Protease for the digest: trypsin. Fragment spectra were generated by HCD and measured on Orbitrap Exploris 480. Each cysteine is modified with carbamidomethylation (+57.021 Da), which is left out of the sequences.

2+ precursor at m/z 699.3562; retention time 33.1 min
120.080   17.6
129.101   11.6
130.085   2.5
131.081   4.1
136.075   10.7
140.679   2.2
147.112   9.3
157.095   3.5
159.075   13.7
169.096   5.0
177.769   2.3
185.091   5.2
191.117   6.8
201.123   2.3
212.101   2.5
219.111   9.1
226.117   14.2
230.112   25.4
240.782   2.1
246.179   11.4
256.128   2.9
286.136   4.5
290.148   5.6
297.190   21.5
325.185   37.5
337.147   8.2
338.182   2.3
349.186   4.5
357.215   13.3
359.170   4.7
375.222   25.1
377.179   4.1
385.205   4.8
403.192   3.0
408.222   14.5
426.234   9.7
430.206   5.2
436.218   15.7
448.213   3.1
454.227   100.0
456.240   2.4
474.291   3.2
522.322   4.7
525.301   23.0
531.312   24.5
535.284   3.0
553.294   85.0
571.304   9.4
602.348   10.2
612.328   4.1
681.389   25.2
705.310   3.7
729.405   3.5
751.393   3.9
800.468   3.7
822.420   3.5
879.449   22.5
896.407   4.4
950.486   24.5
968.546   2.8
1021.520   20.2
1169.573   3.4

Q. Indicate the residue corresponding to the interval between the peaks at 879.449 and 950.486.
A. The residue matching the gap of 71.037 is alanine (A), residue mass 71.037.

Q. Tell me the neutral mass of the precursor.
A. It comes to 1396.698 Da, via (m/z − 1.00728) × 2.

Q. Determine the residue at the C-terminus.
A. K, that is, lysine.

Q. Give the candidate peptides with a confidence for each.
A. SAAFAAGANDYLVK, almost certain

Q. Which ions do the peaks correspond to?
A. 230.112 = b3; 950.486 = y9; 879.449 = y8; 1021.520 = y10; 120.080 = F immonium; 159.075 = b2; 129.101 = y1-18; 246.179 = y2; 136.075 = Y immonium; 147.112 = y1; 290.148 = internal AAF; 430.206 = b5-18; 359.170 = b4-18; 522.322 = y4; 349.186 = a4; 131.081 = a2; 377.179 = b4; 751.393 = y6; 822.420 = y7; 448.213 = b5; 130.085 = y1-17; 212.101 = b3-18

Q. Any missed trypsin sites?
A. Missed cleavages: none.

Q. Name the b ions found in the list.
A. b2, b3, b4 and b5.